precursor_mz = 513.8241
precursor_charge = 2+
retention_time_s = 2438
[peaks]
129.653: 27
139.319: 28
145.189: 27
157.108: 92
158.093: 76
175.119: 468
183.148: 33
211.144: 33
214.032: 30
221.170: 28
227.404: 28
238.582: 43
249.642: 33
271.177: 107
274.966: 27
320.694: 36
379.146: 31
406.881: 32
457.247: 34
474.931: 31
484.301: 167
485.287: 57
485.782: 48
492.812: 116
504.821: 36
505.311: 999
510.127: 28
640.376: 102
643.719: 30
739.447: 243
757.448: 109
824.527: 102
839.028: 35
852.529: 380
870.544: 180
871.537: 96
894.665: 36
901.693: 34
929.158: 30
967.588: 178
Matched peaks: 157.108 [y1-18] | 158.093 [y1-17] | 175.119 [y1] | 271.177 [y2-17] | 320.694 [b5^2] | 504.821 [prec-18^2] | 505.311 [prec-17^2] | 640.376 [b5] | 739.447 [b6] | 757.448 [y6] | 852.529 [b7] | 870.544 [y7]
Rank 1: RLIEQVIR [very high]
Formula: C45H83N15O12 | Calculated monoisotopic mass: 1025.6346 Da | Explained intensity: 67% | Cleavages seen: 5 of 7 | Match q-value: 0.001 | Observed mass: 1025.634 Da | Stretches of unproven order: I3-Q5

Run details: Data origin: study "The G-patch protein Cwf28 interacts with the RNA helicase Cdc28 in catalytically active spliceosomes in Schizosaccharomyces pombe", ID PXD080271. The sample material stems from Schizosaccharomyces pombe. Conditions of this sample: strain: h- cwf28-TAP::KanMX4; genotype: Cwf28 C-terminally TAP-tagged; material: tandem affinity purification eluate from cells; treatment: bait: Cwf28-TAP; medium: YE + 5S, 32 °C; extract: tandem affinity purification, tryptic digest. Proteins were subjected to digestion with trypsin. Fragmentation: HCD; instrument: LTQ Orbitrap Elite.